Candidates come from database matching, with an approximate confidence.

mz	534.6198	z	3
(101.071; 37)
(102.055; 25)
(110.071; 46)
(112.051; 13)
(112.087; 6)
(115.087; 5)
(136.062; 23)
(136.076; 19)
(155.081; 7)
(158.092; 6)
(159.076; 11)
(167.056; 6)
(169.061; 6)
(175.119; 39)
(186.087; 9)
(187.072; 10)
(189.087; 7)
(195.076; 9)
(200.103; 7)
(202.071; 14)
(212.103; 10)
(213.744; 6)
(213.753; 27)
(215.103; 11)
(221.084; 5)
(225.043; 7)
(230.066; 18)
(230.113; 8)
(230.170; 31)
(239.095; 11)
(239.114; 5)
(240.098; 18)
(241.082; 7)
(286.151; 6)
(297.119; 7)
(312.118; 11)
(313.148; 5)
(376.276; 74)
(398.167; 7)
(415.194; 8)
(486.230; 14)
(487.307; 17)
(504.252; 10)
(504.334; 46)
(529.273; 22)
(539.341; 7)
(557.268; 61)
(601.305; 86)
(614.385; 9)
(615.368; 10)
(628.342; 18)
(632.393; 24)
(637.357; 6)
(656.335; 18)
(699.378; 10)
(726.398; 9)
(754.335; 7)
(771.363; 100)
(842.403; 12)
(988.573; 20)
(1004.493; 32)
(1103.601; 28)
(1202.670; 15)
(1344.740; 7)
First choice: REEAAVDAQQQK[TMT6plex]
Confidence: confident
Other contenders: none in contention
Mods: a TMT 6/10/11-plex tag on K12; Precursor mass error: +0.2 ppm; Intensity explained: 47%; Bond coverage: 10 of 11; Protein: Plectin (PLEC, Q15149); Protein's organism: Homo sapiens; Stretches of unproven order: R1-E2
Peak assignments:
376.276  y1
504.334  y2
632.393  y3
286.151  b2
415.194  b3
486.230  b4
557.268  b5
656.335  b6
771.363  b7
842.403  b8
487.307  y2-NH3
614.385  y3-H2O
615.368  y3-NH3
398.167  b3-NH3
754.335  b7-NH3
529.273  a5
628.342  a6
101.071  Q immonium
102.055  E immonium
112.087  R-NH3 immonium
230.170  intact tag

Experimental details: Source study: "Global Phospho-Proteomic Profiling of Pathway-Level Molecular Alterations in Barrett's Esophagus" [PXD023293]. The biological source of the sample is Homo sapiens. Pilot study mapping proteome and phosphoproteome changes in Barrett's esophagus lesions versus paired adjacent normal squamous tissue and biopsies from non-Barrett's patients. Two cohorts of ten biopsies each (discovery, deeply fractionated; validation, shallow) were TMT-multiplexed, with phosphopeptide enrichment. Biopsies lysed in 8 M urea, homogenized, reduced/alkylated, trypsin digested, TMT-11plex labelled and pooled; offline reverse-phase fractionation (discovery cohort); TiO2 phosphopeptide enrichment; Easy nLC 1200 nanoflow LC on Q Exactive HF-X, HCD; MaxQuant search. Recorded for this sample: material: esophageal biopsy; multiplexed: Barrett's esophagus, paired adjacent normal and non-Barrett's control biopsies. Peptides were generated by digestion with trypsin. Instrument: Q Exactive HF-X. These are deconvoluted peaks, so an ion of higher charge, the precursor included, can appear at its 1+ m/z.